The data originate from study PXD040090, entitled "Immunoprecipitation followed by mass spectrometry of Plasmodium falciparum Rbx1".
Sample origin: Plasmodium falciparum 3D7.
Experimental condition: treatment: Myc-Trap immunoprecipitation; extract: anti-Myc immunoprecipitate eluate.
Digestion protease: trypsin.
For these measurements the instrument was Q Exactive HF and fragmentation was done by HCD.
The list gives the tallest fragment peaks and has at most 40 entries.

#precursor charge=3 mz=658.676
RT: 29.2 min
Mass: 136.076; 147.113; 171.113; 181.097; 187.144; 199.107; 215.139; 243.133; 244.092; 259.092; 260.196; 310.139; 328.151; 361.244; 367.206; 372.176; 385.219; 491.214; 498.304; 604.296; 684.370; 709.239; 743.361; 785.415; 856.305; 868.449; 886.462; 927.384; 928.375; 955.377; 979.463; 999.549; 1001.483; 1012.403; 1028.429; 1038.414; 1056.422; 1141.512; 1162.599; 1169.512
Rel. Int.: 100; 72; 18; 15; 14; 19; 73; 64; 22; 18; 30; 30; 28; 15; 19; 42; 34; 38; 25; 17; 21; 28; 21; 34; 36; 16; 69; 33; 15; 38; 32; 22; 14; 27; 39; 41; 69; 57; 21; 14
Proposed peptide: IEELPTEYITTADIHTK (high)
Mods: none; Molecular formula: C88H140N20O31; Share of listed intensity explained: 59%; Bonds covered: 10 of 16; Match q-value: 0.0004; Source protein: Antigen 332, DBL-like protein (PF3D7_1149000, Q8IHN4); Location: 1824-1840
Identified fragments: y1 +K at 147.113 | y3 +HT at 385.219 | y4 +I at 498.304 | y6 +AD at 684.370 | y7 +T at 785.415 | y8 +T at 886.462 | y9 +I at 999.549 | y10 +Y at 1162.599 | b2 +IE at 243.133 | b3 +E at 372.176 | y3-H2O at 367.206 | y8-H2O at 868.449 | a2 at 215.139 | int(PT-CO) at 171.113 | int(PT-H2O) at 181.097 | int(PT) at 199.107 | int(EE) at 259.092 | int(PTE-H2O) at 310.139 | int(PTE) at 328.151 | int(PTEY) at 491.214 | int(PTEYI) at 604.296 | Y immonium at 136.076